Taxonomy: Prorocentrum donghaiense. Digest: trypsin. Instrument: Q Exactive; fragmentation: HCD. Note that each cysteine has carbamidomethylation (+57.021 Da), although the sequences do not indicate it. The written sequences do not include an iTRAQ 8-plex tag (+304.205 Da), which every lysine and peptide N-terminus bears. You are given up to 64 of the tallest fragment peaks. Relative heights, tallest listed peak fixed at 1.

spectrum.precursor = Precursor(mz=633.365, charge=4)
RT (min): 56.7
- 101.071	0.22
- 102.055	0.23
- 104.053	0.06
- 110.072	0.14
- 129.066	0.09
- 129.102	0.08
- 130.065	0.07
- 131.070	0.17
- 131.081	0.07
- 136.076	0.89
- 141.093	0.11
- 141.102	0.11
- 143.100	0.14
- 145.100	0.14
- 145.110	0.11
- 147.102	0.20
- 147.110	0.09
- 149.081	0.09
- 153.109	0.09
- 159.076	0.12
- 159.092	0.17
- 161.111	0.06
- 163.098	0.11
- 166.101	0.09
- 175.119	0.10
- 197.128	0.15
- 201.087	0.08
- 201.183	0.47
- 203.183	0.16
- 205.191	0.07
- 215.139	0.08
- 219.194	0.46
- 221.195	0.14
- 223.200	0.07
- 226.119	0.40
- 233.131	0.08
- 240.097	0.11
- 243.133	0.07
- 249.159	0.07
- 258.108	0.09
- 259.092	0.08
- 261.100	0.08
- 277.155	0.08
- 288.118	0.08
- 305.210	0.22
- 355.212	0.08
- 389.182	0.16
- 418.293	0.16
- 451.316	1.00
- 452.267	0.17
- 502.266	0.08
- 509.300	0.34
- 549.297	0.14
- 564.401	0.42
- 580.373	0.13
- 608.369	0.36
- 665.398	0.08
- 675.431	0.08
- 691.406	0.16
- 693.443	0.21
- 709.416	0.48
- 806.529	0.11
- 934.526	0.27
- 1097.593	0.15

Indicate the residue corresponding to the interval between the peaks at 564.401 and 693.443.
For a gap of 129.042, the match is glutamate (E), with residue mass 129.043.

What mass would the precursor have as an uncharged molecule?
Computed: 2529.431 Da. Method: (m/z − 1.00728) × 4.

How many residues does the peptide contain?
17 residues long.

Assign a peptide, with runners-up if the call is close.
FGVTPQYLVSAEQLEIK
Confidence: 99%

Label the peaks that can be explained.
y1: 451.316
immonium Y: 136.076
b4: 709.416
y2: 564.401
internal PQ: 226.119
b3: 608.369
b2: 509.300
b6: 934.526
immonium E: 102.055
whole tag: 305.210
immonium Q: 101.071
y3: 693.443
internal PQY: 389.182
b4-H2O: 691.406
b7: 1097.593
a3: 580.373
internal SA: 159.076
y4: 806.529
internal EQ-H2O: 240.097
internal EQ: 258.108
internal PQYL: 502.266
internal LE-CO: 215.139
internal SAE: 288.118
y3-H2O: 675.431
internal AE: 201.087
internal YL: 277.155
internal SA-CO: 131.081
internal LE: 243.133
internal YL-CO: 249.159